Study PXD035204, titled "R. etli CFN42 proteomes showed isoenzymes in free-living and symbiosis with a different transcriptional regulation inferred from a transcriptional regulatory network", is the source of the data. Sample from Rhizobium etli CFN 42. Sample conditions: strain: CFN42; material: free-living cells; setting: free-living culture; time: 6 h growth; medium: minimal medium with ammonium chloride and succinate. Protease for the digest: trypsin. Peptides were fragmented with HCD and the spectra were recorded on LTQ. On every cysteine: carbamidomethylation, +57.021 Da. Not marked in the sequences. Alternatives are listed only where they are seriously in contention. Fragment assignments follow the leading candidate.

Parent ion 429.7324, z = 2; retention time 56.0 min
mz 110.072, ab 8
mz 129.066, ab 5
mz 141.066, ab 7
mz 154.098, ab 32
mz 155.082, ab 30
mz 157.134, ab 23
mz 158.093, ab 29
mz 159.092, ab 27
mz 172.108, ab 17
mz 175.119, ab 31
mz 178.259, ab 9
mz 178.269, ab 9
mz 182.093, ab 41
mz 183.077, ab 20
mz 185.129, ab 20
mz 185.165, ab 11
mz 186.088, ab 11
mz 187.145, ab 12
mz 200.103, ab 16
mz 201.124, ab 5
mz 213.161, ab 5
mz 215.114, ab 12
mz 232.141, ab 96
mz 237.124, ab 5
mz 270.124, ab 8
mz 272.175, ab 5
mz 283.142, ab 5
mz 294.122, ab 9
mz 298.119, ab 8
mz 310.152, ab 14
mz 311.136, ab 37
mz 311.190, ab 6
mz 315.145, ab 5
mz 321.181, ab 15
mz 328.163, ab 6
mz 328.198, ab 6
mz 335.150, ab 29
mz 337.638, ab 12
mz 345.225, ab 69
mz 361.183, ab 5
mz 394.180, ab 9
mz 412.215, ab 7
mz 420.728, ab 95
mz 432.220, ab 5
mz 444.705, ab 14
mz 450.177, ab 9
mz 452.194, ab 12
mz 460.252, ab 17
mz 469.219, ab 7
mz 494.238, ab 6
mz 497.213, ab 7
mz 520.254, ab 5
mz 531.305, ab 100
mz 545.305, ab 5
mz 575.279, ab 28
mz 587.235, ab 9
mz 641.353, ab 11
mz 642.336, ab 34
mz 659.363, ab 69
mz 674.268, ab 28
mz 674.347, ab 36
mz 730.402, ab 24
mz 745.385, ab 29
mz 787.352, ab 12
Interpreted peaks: y1 +R (175.119), y2 +G (232.141), y3 +L (345.225), y4 +W (531.305), y5 +Q (659.363), y6 +A (730.402), b2 +QA (200.103), b3 +Q (328.163), y1-NH3 (158.093), y2-NH3 (215.114), y3-NH3 (328.198), y5-NH3 (642.336), b2-H2O (182.093), b2-NH3 (183.077), b3-H2O (310.152), b3-NH3 (311.136), b4-NH3 (497.213), a2 (172.108), parent-H2O^2 (420.728), internal-QW (315.145), imm W (159.092)
Peptide: QAQWLGR 0.99
Modifications: none; Elemental formula: C38H59N13O10; Mass error: -0.6 ppm; Intensity explained: 58%; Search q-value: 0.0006; Protein: Peptidoglycan-associated lipoprotein (omp2, Q2K4L9); Protein's organism: Rhizobium etli; Observed mass: 857.450 Da; Residues the ladder does not order: none
Looks chimeric with: NALVTLSHDCR (3+), giving b2 (186.088), y2 (335.150), y3 (450.177), y4 (587.235), y5 (674.268), y6 (787.352)